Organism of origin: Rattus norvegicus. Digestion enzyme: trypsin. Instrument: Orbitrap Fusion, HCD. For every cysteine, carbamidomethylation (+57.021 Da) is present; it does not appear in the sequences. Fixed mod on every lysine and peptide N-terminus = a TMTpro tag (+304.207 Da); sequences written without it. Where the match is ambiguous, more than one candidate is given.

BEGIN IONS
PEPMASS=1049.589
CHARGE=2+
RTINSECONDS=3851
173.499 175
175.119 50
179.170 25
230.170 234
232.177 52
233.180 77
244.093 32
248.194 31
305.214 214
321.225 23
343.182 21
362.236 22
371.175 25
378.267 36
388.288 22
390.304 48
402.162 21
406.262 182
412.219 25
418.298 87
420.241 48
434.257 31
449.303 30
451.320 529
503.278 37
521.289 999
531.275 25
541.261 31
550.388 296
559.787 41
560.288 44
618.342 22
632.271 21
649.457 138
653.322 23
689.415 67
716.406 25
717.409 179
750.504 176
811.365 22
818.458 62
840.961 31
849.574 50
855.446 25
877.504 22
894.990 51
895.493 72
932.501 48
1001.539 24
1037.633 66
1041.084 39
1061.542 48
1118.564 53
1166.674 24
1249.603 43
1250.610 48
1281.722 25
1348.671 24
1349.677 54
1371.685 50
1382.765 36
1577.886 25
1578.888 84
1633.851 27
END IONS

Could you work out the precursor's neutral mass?
Take the m/z, subtract 1.00728, multiply what remains by 2, and you get 2097.163 Da.

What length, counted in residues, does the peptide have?
Residues: 14.

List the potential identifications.
TDPVTNEGMVTVVK
Assignment confidence: almost certain, 99%

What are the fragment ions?
451.320 y1
550.388 y2
649.457 y3
750.504 y4
849.574 y5
1037.633 y7
1166.674 y8
1577.886 y12
406.262 b1
521.289 b2
618.342 b3
717.409 b4
818.458 b5
932.501 b6
1061.542 b7
1118.564 b8
1249.603 b9
1348.671 b10
503.278 b2-18
378.267 a1
689.415 a4
1041.084 precursor-17^2+
244.093 NE internal
402.162 TNEG internal
412.219 PVTN internal
541.261 PVTNE internal
305.214 cleaved tag
1250.610 b9 isotope

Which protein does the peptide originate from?
Cadherin-4 (Cdh4, Q63149), residues 269 to 282.

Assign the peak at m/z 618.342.
m/z 618.342 is labelled b3, which refers to the first 3 residues (TDP), charge 1+.